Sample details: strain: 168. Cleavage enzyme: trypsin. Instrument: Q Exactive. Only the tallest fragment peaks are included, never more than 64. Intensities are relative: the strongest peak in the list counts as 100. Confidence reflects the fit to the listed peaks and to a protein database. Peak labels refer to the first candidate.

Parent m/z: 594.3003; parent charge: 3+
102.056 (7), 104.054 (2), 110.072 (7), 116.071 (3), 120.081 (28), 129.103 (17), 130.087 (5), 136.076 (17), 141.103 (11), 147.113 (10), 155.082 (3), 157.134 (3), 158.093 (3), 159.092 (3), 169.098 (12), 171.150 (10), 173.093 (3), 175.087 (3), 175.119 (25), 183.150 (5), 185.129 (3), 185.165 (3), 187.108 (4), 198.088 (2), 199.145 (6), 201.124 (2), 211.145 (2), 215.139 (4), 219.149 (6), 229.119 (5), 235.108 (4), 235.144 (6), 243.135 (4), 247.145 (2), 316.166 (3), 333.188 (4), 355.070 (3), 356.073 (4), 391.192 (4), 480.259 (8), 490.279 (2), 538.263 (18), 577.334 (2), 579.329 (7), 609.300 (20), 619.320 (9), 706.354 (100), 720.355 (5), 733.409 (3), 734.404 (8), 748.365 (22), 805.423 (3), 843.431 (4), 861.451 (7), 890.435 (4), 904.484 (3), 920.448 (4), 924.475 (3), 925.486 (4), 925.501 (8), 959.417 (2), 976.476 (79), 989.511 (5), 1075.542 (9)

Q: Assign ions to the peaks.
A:
175.12 → y1+
391.19 → y3+
538.26 → y4+
609.30 → y5+
706.35 → y6+
805.42 → y7+
920.45 → y8+
490.28 → b4+
619.32 → b5+
748.37 → b6+
861.45 → b7+
976.48 → b8+
1075.54 → b9+
158.09 → y1-NH3+
843.43 → b7-H2O+
141.10 → internal-PA-CO
169.10 → internal-PA
201.12 → internal-LD-CO
215.14 → internal-EL-CO
229.12 → internal-LD
243.14 → internal-EL
316.17 → internal-PAF
102.06 → immonium E
120.08 → immonium F
136.08 → immonium Y

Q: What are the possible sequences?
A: ARVYEELDVPAFTDR (99%)

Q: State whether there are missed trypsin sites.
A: Missed after R2; count 1.

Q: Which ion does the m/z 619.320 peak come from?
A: At m/z 619.320: b5+, corresponding to the first 5 residues (ARVYE), charge 1+.

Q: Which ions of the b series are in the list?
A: b4, b5, b6, b7, b8 and b9.

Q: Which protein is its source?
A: Threonylcarbamoyladenosine tRNA methylthiotransferase MtaB (mtaB, P54462), residues 128 to 142.